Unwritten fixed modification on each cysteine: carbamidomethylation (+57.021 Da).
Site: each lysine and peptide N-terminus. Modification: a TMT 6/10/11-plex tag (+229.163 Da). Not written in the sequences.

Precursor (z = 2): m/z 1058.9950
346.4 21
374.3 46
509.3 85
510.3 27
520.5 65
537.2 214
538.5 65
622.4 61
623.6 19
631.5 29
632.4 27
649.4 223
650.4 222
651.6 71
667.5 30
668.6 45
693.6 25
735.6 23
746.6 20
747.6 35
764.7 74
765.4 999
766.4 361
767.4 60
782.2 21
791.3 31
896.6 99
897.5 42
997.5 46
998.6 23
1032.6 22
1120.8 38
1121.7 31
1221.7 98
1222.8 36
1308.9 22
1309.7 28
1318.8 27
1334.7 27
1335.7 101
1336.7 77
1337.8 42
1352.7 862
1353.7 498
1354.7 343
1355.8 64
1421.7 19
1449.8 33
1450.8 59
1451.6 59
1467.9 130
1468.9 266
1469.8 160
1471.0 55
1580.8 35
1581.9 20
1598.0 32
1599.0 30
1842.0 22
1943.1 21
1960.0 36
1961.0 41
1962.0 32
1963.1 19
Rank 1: GSYLN(deam)MTAGNNDEMITR
P(correct): 0.99
PTMs: deamidation on N5
Calculated monoisotopic mass: 2115.9768 Da
Precursor error: -0.6 ppm
Bond coverage: 11 of 16
Order taken from the database: G1-S2, A8-N11, M14-I15
Peak assignments: 520.5 y4; 649.4 y5; 764.7 y6; 1120.8 y10; 1352.7 y12; 1467.9 y13; 374.3 b2; 537.2 b3; 765.4 b5; 896.6 b6; 997.5 b7; 1468.9 b12; 1598.0 b13; 1842.0 b15; 1943.1 b16; 631.5 y5-H2O; 1032.6 y9-NH3; 1334.7 y12-H2O; 1449.8 y13-H2O; 346.4 a2; 509.3 a3; 622.4 a4; 1221.7 y11 or b10-H2O; 1335.7 b11-H2O or y12-NH3; 766.4 b5 iso1; 897.5 b6 iso1; 998.6 b7 iso1; 1121.7 y10 iso1; 1469.8 b12 iso1; 1599.0 b13 iso1

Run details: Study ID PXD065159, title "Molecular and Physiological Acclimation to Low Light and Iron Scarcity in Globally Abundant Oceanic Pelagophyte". Organism(s): Pelagomonas calceolata. Conditions of this sample: strain: CCMP1756; material: cells; medium: Aquil synthetic seawater; mixed conditions: iron replete, deplete and resupply at high and low light, day and night, plus pooled reference; fraction: 3. The digesting enzyme was trypsin. Fragmentation: CID; instrument: LTQ Orbitrap Velos. Fragment tolerance: 0.5 m/z.